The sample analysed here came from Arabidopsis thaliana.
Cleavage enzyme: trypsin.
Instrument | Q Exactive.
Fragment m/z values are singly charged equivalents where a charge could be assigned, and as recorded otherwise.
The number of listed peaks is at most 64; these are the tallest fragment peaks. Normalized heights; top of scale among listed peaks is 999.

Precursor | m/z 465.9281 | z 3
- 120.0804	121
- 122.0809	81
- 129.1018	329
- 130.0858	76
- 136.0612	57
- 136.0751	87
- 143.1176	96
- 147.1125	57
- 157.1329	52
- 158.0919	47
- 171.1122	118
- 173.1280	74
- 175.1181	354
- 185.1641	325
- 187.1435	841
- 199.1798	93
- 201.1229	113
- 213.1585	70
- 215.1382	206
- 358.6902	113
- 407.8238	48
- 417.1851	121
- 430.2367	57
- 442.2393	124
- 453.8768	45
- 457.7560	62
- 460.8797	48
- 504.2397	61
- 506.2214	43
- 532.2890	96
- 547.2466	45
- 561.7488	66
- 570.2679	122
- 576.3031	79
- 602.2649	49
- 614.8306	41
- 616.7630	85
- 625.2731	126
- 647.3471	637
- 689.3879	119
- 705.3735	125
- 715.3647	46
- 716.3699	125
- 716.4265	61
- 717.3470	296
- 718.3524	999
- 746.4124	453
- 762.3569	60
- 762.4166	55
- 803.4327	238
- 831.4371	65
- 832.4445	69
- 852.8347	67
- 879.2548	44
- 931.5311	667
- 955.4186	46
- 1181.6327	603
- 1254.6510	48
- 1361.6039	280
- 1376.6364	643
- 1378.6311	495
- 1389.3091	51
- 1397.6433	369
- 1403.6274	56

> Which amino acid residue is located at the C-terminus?
R = arginine.

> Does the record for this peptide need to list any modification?
The answer is no.

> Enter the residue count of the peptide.
The peptide is 13 residues long.

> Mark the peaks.
175.1181 y1, 576.3031 y5, 647.3471 y6, 746.4124 y7, 442.2393 y8 2+, 1181.6327 y11, 215.1382 b2, 158.0919 y1-NH3, 803.4327 b8-NH3, 187.1435 a2

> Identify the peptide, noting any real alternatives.
TLLANHVATSNVR
Conf.: secure, 99%

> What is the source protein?
Pentatricopeptide repeat-containing protein At1g15480, mitochondrial (At1g15480, Q9XI21), residues 232 to 244; it is shared, with other genes numbering 2.